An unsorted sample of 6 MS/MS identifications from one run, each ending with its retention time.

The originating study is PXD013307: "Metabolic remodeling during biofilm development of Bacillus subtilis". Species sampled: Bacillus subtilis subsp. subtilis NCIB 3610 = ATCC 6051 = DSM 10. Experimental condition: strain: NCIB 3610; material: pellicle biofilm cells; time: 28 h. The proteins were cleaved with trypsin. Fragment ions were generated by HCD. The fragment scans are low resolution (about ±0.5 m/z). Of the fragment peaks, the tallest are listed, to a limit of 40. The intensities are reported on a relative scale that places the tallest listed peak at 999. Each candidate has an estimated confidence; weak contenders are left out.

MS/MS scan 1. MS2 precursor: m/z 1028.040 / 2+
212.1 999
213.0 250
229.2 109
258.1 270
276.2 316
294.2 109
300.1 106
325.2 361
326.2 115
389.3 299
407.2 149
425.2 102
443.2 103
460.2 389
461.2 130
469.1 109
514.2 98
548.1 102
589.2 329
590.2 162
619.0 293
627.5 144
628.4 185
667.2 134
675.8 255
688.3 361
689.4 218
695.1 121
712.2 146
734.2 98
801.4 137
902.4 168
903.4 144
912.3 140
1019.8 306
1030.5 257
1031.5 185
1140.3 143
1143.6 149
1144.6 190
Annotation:
* 276.2 = y2 +EK
* 389.3 = y3 +I
* 460.2 = y4 +A
* 589.2 = y5 +E
* 688.3 = y6 +V
* 801.4 = y7 +I
* 902.4 = y8 +T
* 1030.5 = y9 +Q
* 1143.6 = y10 +L
* 212.1 = b2 +PN
* 325.2 = b3 +L
* 469.1 = b5 +GS
* 712.2 = b7 +NE
* 912.3 = b9 +EA
* 258.1 = y2-H2O
* 443.2 = y4-NH3
* 1019.8 = precursor-NH3^2
* 461.2 = y4 M+1
* 590.2 = y5 M+1
* 1031.5 = y9 M+1
Candidates, best first:
#1 PNLGSNEEALQTIVEAIEK: 99%
RT: 68.0 min

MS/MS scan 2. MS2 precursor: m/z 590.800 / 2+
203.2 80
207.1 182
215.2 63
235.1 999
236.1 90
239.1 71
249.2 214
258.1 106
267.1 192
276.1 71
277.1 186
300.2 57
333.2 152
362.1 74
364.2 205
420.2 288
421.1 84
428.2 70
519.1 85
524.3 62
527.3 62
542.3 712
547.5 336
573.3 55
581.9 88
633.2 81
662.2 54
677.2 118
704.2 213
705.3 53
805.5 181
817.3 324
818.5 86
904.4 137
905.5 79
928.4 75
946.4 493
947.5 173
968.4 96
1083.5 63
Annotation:
* 276.1 = y2 +EK
* 333.2 = y3 +G
* 420.2 = y4 +S
* 519.1 = y5 +V
* 633.2 = y6 +N
* 704.2 = y7 +A
* 817.3 = y8 +I
* 946.4 = y9 +E
* 1083.5 = y10 +H
* 542.3 = y10^2
* 235.1 = b2 +PH
* 364.2 = b3 +E
* 662.2 = b6 +IAN
* 258.1 = y2-H2O
* 928.4 = y9-H2O
* 207.1 = a2
* 581.9 = precursor-H2O^2
* 421.1 = y4 M+1
* 705.3 = y7 M+1
* 818.5 = y8 M+1
* 947.5 = y9 M+1
Candidates, best first:
#1 PHEIANVSGEK: 99%
RT: 39.0 min

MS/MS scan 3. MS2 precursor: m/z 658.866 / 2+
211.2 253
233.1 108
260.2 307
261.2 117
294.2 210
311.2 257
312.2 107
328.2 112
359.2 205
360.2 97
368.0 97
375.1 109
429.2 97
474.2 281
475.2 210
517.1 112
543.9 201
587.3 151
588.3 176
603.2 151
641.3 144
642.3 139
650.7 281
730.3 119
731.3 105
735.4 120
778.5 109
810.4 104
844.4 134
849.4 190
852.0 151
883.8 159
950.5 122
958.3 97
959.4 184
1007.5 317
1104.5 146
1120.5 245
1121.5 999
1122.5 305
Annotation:
* 260.2 = y2 +LK
* 359.2 = y3 +V
* 474.2 = y4 +D
* 587.3 = y5 +I
* 1120.5 = y10
* 311.2 = b3 +PVN
* 730.3 = b7
* 294.2 = b3-NH3
* 368.0 = b4 or y6^2
Candidates, best first:
#1 PVNGTNFIDVLK: 99%
RT: 47.8 min

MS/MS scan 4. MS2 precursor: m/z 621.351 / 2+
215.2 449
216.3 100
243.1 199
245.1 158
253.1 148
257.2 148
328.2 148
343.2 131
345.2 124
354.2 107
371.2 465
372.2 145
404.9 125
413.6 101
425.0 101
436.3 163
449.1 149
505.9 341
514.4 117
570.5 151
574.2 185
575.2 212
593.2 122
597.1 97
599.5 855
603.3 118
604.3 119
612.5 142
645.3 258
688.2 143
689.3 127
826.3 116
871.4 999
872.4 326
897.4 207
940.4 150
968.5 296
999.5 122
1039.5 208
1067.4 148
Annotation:
* 345.2 = y3 +AVR
* 645.3 = y7
* 871.4 = y9 +PE
* 436.3 = y9^2
* 514.4 = y10^2 +R
* 215.2 = b2 +TL
* 371.2 = b3 +R
* 597.1 = b5 +PE
* 826.3 = b8 +GTA
* 897.4 = b9 +A
* 968.5 = b10 +A
* 1067.4 = b11 +V
* 257.2 = y2-NH3
* 328.2 = y3-NH3
* 354.2 = b3-NH3
* 343.2 = a3
* 612.5 = precursor-H2O^2
* 372.2 = b3 M+1
* 872.4 = y9 M+1
Candidates, best first:
#1 TLRPEGTAAAVR: 99%
RT: 29.3 min

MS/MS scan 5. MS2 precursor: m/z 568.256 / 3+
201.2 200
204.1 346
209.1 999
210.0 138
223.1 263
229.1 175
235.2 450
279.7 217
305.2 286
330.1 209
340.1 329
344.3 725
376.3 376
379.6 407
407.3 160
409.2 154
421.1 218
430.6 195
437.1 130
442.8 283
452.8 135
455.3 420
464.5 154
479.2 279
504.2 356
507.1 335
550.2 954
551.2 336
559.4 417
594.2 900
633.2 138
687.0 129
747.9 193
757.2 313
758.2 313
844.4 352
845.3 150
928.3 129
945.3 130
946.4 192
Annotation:
* 204.1 = y2 +GK
* 305.2 = y3 +T
* 376.3 = y4 +A
* 507.1 = y5 +M
* 594.2 = y6 +S
* 757.2 = y7 +Y
* 844.4 = y8 +S
* 945.3 = y9 +T
* 747.9 = y14^2
* 209.1 = b2 +AH
* 279.7 = b5^2 +PHD
* 687.0 = b6 +E
* 344.3 = b6^2
* 758.2 = b7 +A
* 430.6 = b8^2 +T
* 946.4 = b9 +S
* 421.1 = b8-H2O^2
* 928.3 = b9-H2O or y9-NH3
* 845.3 = y8 M+1
Candidates, best first:
#1 AHPHDEATSYSMATGK: 99%
RT: 19.1 min

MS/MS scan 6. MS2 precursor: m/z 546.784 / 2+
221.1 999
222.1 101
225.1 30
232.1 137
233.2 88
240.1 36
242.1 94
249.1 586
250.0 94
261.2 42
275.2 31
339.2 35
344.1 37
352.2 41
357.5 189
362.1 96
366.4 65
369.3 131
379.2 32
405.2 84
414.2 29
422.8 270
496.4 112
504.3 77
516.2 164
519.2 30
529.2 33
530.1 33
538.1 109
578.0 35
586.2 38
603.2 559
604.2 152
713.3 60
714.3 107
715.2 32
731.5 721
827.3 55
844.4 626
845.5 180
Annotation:
* 232.1 = y2 +GR
* 369.3 = y3 +H
* 516.2 = y4 +F
* 603.2 = y5 +S
* 731.5 = y6 +Q
* 844.4 = y7 +L
* 422.8 = y7^2
* 496.4 = y8^2 +F
* 249.1 = b2 +TF
* 362.1 = b3 +L
* 352.2 = y3-NH3
* 586.2 = y5-NH3
* 713.3 = y6-H2O
* 714.3 = y6-NH3
* 344.1 = b3-H2O
* 221.1 = a2
* 604.2 = y5 M+1
* 715.2 = y6-NH3 M+1
* 845.5 = y7 M+1
Candidates, best first:
#1 TFLQSFHGR: 99%
RT: 43.6 min